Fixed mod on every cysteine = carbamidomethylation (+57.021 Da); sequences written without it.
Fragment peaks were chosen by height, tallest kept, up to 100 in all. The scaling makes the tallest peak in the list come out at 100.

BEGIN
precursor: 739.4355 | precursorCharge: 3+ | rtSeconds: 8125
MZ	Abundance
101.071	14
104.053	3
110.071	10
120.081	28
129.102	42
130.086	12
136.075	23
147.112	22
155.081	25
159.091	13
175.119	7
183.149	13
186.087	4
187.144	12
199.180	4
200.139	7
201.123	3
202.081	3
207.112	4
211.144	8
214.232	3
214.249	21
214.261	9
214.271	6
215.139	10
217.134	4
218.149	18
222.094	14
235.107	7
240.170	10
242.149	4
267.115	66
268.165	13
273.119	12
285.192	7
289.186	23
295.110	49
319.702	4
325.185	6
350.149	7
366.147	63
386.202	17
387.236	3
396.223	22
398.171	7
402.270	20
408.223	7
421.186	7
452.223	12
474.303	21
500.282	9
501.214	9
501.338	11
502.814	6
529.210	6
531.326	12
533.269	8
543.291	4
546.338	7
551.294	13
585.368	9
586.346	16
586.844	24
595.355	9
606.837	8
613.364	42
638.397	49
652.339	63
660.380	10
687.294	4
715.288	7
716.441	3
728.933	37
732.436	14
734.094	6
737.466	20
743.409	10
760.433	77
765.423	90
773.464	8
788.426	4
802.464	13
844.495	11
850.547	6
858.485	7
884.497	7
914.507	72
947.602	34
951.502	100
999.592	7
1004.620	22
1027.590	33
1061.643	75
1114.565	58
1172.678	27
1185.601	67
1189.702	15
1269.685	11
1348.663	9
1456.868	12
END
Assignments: 760.433 is b7; 1061.643 is y11; 914.507 is b9; 638.397 is y6; 129.102 is y1-H2O; 613.364 is b6; 728.933 is y15²⁺; 947.602 is y9; 1027.590 is b10; 120.081 is imm F; 1172.678 is y12-NH3; 155.081 is int. PG; 586.844 is y12-NH3²⁺; 289.186 is y3; 396.223 is int. PGLQ; 1004.620 is y10; 147.112 is y1; 474.303 is y9²⁺; 402.270 is y4; 737.466 is y7; 218.149 is y2; 386.202 is int. NSAI; 1189.702 is y12; 732.436 is a7; 101.071 is imm Q; 268.165 is int. PGL; 802.464 is y16²⁺; 273.119 is int. NSA; 1456.868 is y15; 130.086 is y1-NH3; 531.326 is y11²⁺; 501.338 is y5; 1269.685 is b13; 743.409 is b7-NH3; 110.071 is imm H; 595.355 is y12²⁺; 500.282 is b5; 585.368 is a6; 606.837 is b12²⁺; 211.144 is b2-NH3; 999.592 is a10; 546.338 is int. PLVHV; 858.485 is b17²⁺; 200.139 is y2-H2O; 850.547 is y8; 502.814 is y10²⁺; 325.185 is b3-NH3; 186.087 is int. QG; 319.702 is y6²⁺; 242.149 is int. LQ; 202.081 is int. NS; 201.123 is y2-NH3
Possible peptides: {"KVNSAIFPGLQGGPLVHVIAAK": "99%"}
Calculated monoisotopic mass: 2215.2841 Da | Precursor error: +0.3 ppm | Cleavages seen: 16 of 21 | Residues the ladder does not order: K1-A5, P8-G9
Further peaks fit a co-eluting peptide: MYAYWITVNYR (2+, m/z 740.36): 175.119 is y1; 295.110 is b2; 366.147 is b3; 452.223 is y3; 529.210 is b4; 551.294 is y4; 652.339 is y5; 715.288 is b5; 765.423 is y6; 951.502 is y7; 1114.565 is y8; 1185.601 is y9; 1348.663 is y10

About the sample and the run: Conditions of this sample: organism: microbial mat metagenome (Epsilon- and Gammaproteobacteria); material: filamentous microbial biofilm; setting: shallow-water marine gas vent, about 3 m depth; extract: total protein, Laemmli buffer and urea, in-gel trypsin digest; method: label-free nanoLC-MS/MS, C18, Q Exactive HF, data-dependent acquisition. Proteins were cut into peptides with trypsin.